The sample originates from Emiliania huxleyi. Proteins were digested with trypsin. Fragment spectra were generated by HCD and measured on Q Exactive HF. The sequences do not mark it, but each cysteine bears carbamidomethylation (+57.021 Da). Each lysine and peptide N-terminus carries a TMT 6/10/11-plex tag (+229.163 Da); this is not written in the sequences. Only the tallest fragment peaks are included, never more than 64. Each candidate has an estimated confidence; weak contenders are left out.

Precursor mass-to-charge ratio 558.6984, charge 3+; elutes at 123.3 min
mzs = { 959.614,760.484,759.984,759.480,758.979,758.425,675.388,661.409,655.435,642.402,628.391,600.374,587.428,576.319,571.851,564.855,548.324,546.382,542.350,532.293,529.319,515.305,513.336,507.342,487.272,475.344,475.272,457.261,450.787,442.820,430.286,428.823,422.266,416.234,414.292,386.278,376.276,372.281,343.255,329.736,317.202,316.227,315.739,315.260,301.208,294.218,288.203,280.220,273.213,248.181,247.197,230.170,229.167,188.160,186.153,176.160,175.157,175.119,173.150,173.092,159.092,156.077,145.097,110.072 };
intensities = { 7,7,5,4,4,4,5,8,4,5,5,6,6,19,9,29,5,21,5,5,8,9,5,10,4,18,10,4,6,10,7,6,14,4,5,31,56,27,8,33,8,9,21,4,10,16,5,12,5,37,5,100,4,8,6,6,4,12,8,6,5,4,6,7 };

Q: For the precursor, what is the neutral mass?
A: Mass (neutral) 1673.073 Da, computed as (m/z − 1.00728) × 3.

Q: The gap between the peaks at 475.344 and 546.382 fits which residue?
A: The peaks are 71.038 apart, matching alanine (A) with residue mass 71.037.

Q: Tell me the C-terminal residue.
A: Residue: lysine (K).

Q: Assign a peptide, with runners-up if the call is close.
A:
  KALLEDAVK, probability 0.99

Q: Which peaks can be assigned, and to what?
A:
* 230.170 = intact tag
* 294.218 = b1(2+)
* 329.736 = b2(2+)
* 376.276 = y1
* 386.278 = b3(2+)
* 442.820 = b4(2+)
* 475.344 = y2
* 507.342 = b5(2+)
* 546.382 = y3
* 564.855 = b6(2+)
* 587.428 = b1
* 600.374 = b7(2+)
* 661.409 = y4

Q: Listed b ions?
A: b1, b2, b3, b4, b5, b6 and b7.

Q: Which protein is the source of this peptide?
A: Uncharacterized protein (EMIHUDRAFT_349179, R1G766), residues 31 to 39.

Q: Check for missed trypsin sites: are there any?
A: 1 missed, following K1.